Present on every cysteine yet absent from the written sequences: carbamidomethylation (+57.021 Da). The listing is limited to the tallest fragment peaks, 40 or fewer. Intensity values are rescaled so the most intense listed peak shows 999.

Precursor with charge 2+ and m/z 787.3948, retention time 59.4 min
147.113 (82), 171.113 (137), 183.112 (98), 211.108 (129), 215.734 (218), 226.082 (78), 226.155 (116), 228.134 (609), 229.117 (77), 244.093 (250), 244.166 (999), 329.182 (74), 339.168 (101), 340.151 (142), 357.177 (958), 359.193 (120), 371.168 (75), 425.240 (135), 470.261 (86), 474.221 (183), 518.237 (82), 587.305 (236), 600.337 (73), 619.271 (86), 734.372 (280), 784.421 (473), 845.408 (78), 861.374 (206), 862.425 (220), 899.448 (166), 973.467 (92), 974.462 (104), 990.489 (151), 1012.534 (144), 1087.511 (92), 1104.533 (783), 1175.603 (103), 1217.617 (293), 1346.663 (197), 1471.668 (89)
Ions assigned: y1+ +K (147.113); y2+ +P (244.166); y3+ +D (359.193); y4+ +D (474.221); y5+ +L (587.305); y6+ +F (734.372); y7+ +Q (862.425); y8+ +Q (990.489); y9+ +N (1104.533); y10+ +I (1217.617); y11+ +E (1346.663); b2+ +IN (228.134); b3+ +E (357.177); b4+ +I (470.261); y2-H2O+ (226.155); y7-NH3+ (845.408); y8-NH3+ (973.467); y9-NH3+ (1087.511); b2-NH3+ (211.108); b3-H2O+ (339.168); b3-NH3+ (340.151); a3+ (329.182); internal NE-H2O (226.082); internal LD (229.117); internal NE (244.093); internal NQQ (371.168); internal NQQF (518.237); y8-NH3+ M+1 (974.462)
Leading candidate: INEINQQFLDDPK (prob. 99%)
Modified residues: none; Monoisotopic mass: 1572.7784 Da; Mass error: -2.1 ppm; Intensity explained: 78%; Precursor neutral mass: 1572.775 Da; Order taken from the database: I1-N2
Likely co-fragmented peptide: VAVEYLDPSPEVQK (2+), giving b2+ (171.113); y5+ (600.337); y7+ (784.421); y8+ (899.448); y9+ (1012.534); y10+ (1175.603)

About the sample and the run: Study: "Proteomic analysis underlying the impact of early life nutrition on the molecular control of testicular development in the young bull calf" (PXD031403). The sample material stems from Bos taurus. Sample conditions: material: testes parenchyma. Protein digestion was performed with trypsin. The peptide ions were fragmented by HCD; the mass spectrometer was Q Exactive.